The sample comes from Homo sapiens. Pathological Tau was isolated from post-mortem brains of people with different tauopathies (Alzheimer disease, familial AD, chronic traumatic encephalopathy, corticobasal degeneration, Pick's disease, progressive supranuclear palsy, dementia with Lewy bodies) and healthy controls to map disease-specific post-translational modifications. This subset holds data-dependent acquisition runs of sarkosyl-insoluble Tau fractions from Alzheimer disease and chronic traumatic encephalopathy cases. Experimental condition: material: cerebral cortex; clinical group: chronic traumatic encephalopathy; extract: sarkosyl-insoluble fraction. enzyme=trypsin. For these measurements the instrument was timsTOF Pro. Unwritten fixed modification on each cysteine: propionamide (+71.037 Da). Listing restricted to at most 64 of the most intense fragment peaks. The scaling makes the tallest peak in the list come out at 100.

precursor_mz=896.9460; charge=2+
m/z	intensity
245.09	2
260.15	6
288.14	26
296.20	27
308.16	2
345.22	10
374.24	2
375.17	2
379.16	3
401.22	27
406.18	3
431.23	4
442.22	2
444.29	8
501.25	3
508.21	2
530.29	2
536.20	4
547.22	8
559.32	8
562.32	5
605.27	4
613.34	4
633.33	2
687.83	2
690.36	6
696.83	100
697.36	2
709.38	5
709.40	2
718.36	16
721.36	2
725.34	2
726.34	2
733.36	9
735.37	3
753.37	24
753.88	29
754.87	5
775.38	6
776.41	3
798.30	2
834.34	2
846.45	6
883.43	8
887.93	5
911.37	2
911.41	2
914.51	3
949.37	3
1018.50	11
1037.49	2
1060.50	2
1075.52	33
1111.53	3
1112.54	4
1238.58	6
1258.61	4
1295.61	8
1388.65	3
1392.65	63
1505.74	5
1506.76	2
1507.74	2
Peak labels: a_2 at 260.15, b_2 at 288.14, y_3 at 345.22, b_3 at 401.22, int. LPGY at 431.23, int. CLPG at 442.22, y_4 at 444.29, y_9-NH3++ at 501.25, int. PGYGGD at 547.22, y_5 at 559.32, y_13-H2O++ at 687.83, a_6 at 690.36, y_13++ at 696.83, b_6 at 718.36, y_6 at 733.36, y_14++ at 753.37, y_14++ M+1 at 753.88, b_7 at 775.38, y_7 at 846.45, precursor-H2O++ at 887.93, y_9 at 1018.50, b_10 at 1060.50, y_10 at 1075.52, y_11 at 1238.58, y_12 at 1295.61, y_13 at 1392.65, y_14 at 1505.74
Top candidate: LCLPGYGGDLCDVGLR
Confidence: near certain, 99%
Other contenders: -
Mods: only the fixed ones; Molecular formula: C77H125N21O24S2; Monoisotopic mass: 1791.8648 Da; Error: +7.1 ppm; Share of listed intensity explained: 77%; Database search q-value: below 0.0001; Species: Homo sapiens; Observed mass: 1791.877 Da; Specificity: one end was not made by the enzyme